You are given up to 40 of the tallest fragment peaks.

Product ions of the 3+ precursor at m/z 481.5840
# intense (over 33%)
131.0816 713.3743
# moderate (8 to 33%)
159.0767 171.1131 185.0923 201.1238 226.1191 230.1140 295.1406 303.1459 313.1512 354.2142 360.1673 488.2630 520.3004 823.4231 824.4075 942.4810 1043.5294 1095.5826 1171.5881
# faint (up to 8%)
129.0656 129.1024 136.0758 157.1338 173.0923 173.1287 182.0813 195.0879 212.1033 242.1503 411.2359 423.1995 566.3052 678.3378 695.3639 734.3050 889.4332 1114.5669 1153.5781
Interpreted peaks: 303.1459 y2 | 360.1673 y3 | 488.2630 y4 | 713.3743 y6 | 942.4810 y8 | 1043.5294 y9 | 1114.5669 y10 | 1171.5881 y11 | 159.0767 b2 | 824.4075 y7-NH3 | 1153.5781 y11-H2O | 131.0816 a2 | 129.0656 internal-GA | 171.1131 internal-LG | 173.0923 internal-AT | 195.0879 internal-GH | 212.1033 internal-TQ-H2O | 226.1191 internal-QP | 230.1140 internal-TQ | 242.1503 internal-ALG | 354.2142 internal-PQK | 411.2359 internal-PQKG
Proposed sequence: SALGATTQPQKGHF (99%)
Mods: none; Formula: C63H99N19O20; Calculated monoisotopic mass: 1441.7314 Da; Precursor error: -0.8 ppm; Backbone bonds with an ion: 9 of 13; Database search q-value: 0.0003; Protein: NADH dehydrogenase [ubiquinone] 1 alpha subcomplex subunit 9, mitochondrial (nduf-9, Q9N3H3); Location: 174-187; Species: Caenorhabditis elegans; Measured neutral mass: 1441.730 Da

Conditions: Derived from Caenorhabditis elegans. Conditions of this sample: strain: syp-4::ha(ie29); gfp::cosa-1(meIs8); genotype: HA-tagged SYP-4, GFP-tagged COSA-1; material: meiotic nuclei from germline; time: young adult (48 hours after L1); medium: peptone-enriched nematode growth medium with E. coli OP50; treatment: bait: anti-HA antibody (SYP-4::HA); extract: anti-HA immunoprecipitation, in-gel digestion. Proteins were proteolysed with chymotrypsin.